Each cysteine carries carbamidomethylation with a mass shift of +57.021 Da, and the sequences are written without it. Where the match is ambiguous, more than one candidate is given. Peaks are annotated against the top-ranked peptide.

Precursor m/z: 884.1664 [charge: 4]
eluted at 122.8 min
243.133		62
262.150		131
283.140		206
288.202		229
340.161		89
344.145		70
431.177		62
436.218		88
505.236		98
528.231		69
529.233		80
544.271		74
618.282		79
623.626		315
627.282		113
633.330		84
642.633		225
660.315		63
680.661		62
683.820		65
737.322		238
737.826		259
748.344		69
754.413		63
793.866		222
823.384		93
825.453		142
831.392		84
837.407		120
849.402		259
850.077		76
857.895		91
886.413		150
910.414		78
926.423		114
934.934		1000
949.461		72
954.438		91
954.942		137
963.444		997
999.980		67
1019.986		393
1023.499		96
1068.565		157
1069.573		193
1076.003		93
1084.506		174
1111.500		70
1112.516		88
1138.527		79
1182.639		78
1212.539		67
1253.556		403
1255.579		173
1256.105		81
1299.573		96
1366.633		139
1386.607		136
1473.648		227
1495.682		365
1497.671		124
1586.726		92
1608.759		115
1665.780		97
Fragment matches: 262.150 y2 +SR | 505.236 y4 +NE | 633.330 y5 +K | 849.402 y7 +SE | 1111.500 y9 +FD | 1212.539 y10 +T | 1299.573 y11 +S | 1386.607 y12 +S | 1473.648 y13 +S | 737.322 y13 2+ | 1586.726 y14 +L | 793.866 y14 2+ | 857.895 y15 2+ +Q | 886.413 y16 2+ +G | 934.934 y17 2+ +P | 623.626 y17 3+ | 963.444 y18 2+ +G | 642.633 y18 3+ | 1019.986 y19 2+ +I | 1084.506 y20 2+ +E | 660.315 b6 | 823.384 b7 +Y | 910.414 b8 +S | 1023.499 b9 +L | 1138.527 b10 +D | 1253.556 b11 +D | 627.282 b11 2+ | 1366.633 b12 +L | 683.820 b12 2+ | 1495.682 b13 +E | 748.344 b13 2+ | 1608.759 b14 +I | 1665.780 b15 +G | 831.392 y7-H2O | 926.423 y17-NH3 2+ | 954.438 y18-H2O 2+ | 1076.003 y20-NH3 2+ | 243.133 internal-LE | 283.140 internal-PGQ | 340.161 internal-GPGQ | 344.145 internal-LDD | 431.177 internal-SLDD | 737.826 y13 2+ isotope | 954.942 y18-H2O 2+ isotope
Matches: {"KISEN(deam)SYSLDDLEIGPGQLSSSTFDSEKNESR": "90%"}
Modified residues: deamidation on N5; Elemental formula: C148H233N39O61; Share of listed intensity explained: 79%; Measured neutral mass: 3532.636 Da; Order taken from the database: K1-S6, F24-D25, S26-E27, N29-E30, S31-R32

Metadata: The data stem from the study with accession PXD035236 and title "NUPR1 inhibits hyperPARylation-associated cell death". The sample originates from Homo sapiens. The study identifies proteins that bind the stress protein NUPR1 in pancreatic cancer MiaPaCa-2 cells. Flag- or GFP-tagged NUPR1, or control constructs, were immunoprecipitated with anti-Flag or GFP-Trap beads from cells grown normally or under 24 h glucose starvation. Eluates were analysed by LC-MS/MS. Cleavage enzyme: trypsin. Instrument: Q Exactive Plus (fragmentation by HCD).